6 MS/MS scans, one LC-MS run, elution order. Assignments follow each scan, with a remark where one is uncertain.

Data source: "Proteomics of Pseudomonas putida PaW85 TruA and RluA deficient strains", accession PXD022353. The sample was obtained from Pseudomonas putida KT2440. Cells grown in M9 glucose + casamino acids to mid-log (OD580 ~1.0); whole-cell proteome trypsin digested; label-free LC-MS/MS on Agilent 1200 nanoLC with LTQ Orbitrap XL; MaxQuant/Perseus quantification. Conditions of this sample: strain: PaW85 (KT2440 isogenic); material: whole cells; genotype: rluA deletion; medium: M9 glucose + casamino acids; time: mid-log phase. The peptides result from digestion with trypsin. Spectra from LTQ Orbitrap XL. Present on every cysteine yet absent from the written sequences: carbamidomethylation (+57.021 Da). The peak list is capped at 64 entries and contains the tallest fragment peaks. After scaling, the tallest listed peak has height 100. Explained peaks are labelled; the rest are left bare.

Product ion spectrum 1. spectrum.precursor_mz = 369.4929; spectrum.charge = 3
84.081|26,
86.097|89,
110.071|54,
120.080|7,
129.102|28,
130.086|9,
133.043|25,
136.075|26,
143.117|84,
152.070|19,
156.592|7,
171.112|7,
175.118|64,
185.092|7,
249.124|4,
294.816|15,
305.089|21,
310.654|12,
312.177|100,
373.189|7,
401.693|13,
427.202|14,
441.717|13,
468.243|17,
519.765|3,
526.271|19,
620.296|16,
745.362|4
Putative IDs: none found

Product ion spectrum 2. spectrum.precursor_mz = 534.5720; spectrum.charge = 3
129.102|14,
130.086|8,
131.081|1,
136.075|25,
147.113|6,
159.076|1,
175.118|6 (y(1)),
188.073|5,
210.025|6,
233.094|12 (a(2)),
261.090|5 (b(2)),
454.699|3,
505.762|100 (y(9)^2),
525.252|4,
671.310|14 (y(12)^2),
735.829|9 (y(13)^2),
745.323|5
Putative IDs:
* MEDTDPPREMPGAR: fairly confident, 85%
Cleavages seen: 4 of 13 | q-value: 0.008

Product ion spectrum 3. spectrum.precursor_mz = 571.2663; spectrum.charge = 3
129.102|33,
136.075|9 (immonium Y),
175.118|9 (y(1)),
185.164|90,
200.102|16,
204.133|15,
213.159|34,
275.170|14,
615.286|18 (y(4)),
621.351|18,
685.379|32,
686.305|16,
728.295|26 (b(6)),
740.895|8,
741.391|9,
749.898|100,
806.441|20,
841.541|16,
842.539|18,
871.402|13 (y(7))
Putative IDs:
* HCSLTEIGQAYYNR: fairly confident, 90%
Cleavages seen: 4 of 13 | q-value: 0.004

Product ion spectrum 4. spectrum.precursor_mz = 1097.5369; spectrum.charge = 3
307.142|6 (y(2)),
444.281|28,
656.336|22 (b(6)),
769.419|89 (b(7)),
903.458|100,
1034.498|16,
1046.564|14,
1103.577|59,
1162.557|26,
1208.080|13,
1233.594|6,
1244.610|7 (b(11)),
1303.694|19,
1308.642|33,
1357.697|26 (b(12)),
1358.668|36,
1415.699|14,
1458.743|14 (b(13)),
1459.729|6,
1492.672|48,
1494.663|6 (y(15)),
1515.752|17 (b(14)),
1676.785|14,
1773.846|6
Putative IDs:
* LARGEEIPCFALTGPLAGSDAGAM[+15.9949]PDTGVICK: fairly confident, 90%
Cleavages seen: 8 of 31 | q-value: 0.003

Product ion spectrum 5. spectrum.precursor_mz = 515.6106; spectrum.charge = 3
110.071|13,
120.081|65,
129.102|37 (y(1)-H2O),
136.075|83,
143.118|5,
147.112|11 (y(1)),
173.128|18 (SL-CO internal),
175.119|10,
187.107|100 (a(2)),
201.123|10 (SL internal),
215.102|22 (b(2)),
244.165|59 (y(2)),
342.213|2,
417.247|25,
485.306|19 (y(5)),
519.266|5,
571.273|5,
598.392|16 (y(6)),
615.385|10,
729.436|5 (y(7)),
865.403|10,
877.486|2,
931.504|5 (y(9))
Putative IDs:
* DVSLAQMAMIAGLPK: confident, 99%
Cleavages seen: 7 of 14 | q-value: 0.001

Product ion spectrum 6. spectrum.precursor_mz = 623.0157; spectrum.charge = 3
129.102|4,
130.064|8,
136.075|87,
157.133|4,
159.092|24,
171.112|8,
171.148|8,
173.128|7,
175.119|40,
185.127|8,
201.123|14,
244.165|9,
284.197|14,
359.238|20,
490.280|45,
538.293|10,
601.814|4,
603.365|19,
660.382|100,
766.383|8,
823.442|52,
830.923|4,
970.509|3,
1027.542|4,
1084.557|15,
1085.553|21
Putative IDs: unknown